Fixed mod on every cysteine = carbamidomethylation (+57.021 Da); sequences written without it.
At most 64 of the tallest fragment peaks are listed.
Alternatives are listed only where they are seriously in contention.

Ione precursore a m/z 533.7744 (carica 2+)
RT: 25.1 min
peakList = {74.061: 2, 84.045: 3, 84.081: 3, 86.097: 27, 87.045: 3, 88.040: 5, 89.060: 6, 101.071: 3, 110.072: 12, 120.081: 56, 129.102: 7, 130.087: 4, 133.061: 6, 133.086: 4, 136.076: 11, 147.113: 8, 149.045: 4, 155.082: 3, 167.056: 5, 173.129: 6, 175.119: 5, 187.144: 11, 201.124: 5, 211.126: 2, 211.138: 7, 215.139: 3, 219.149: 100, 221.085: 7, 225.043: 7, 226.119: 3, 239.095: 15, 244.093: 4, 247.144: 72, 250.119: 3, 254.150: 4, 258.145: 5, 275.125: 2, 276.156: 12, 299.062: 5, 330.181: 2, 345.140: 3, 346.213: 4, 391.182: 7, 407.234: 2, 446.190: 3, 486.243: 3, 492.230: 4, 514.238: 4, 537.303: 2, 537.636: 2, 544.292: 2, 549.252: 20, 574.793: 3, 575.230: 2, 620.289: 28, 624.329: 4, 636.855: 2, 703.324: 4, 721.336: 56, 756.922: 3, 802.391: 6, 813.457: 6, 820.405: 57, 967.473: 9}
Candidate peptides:
1) VFVTAGTDEK (prob. 0.99)
Theoretical neutral mass: 1065.5342 Da | Mass error: +0.0 ppm | Share of listed intensity explained: 71% | Backbone bonds with an ion: 9 of 9 | From protein: NAD(P)H-quinone oxidoreductase (H16_A1046, Q0KCT3) | Position in protein: 176-185 | Species: Cupriavidus necator | Precursor neutral mass: 1065.534 Da
Peak labels:
74.061	imm. T
84.045	imm. E-H2O
84.081	imm. K-NH3
88.040	imm. D
120.081	imm. F
129.102	y(1)-H2O
130.087	y(1)-NH3
147.113	y(1)
173.129	internal VT-CO
201.124	internal VT
219.149	a(2)
247.144	b(2)
258.145	y(2)-H2O
276.156	y(2)
345.140	internal AGTD
346.213	b(3)
391.182	y(3)
492.230	y(4)
549.252	y(5)
620.289	y(6)
703.324	y(7)-H2O
721.336	y(7)
802.391	y(8)-H2O
820.405	y(8)
967.473	y(9)

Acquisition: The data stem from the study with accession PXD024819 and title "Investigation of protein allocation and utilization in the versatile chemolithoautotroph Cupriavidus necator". The origin of the sample is Cupriavidus necator H16. Recorded for this sample: strain: H16 (DSM 428); genome: GCA_000009285.2; material: whole cells; setting: chemostat steady state; medium: minimal medium, ammonium limitation (fructose carbon source); dilution rate: 0.25 per hour. Protein digestion was performed with trypsin. Instrument used: Q Exactive HF. Fragmentation used: HCD.